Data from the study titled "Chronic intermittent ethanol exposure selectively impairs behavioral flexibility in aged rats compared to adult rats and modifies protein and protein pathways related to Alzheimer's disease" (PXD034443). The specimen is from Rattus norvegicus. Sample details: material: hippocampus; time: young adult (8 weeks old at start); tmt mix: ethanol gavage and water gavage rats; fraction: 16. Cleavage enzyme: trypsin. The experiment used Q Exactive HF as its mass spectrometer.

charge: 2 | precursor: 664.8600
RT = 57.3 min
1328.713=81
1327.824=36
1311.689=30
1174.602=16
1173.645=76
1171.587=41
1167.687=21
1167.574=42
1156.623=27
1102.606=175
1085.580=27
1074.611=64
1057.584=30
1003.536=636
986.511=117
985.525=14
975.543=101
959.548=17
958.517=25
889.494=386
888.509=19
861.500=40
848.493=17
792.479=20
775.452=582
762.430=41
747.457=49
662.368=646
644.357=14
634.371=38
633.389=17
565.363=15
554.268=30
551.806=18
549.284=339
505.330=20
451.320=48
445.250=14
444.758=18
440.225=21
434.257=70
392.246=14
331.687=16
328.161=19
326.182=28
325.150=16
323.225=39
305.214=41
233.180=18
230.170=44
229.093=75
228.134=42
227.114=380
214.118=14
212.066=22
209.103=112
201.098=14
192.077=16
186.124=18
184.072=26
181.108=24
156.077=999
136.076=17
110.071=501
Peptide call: (tmtpro)-EDLLNNVAH, probability 0.99
Elemental formula: C51[13C]7H94N14[15N]2O19; Calculated mass: 1327.7057 Da; Share of listed intensity explained: 88%; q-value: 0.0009; Protein's organism: Rattus norvegicus; Neutral mass: 1327.705 Da; Peptide ends: one end was not made by the enzyme
Annotation: 156.077 = y1+, 662.368 = b3+, 1003.536 = b6+, 775.452 = b4+, 110.071 = Imm-H, 889.494 = b5+, 227.114 = y2+, 549.284 = b2+, 1102.606 = b7+, 986.511 = b6-NH3+, 209.103 = y2-H2O+, 975.543 = a6+, 1328.713 = parent+, 1173.645 = b8+, 229.093 = internal NN, 434.257 = b1+, 1074.611 = a7+, 747.457 = a4+, 228.134 = internal LN, 305.214 = whole tag, 861.500 = a5+, 634.371 = a3+, 554.268 = y5+, 326.182 = y3+, 1085.580 = b7-NH3+, 1156.623 = b8-NH3+, 440.225 = y4+, 328.161 = internal NNV, 186.124 = internal NV-CO, 644.357 = b3-H2O+, 201.098 = internal NN-CO, 985.525 = b6-H2O+, 214.118 = internal NV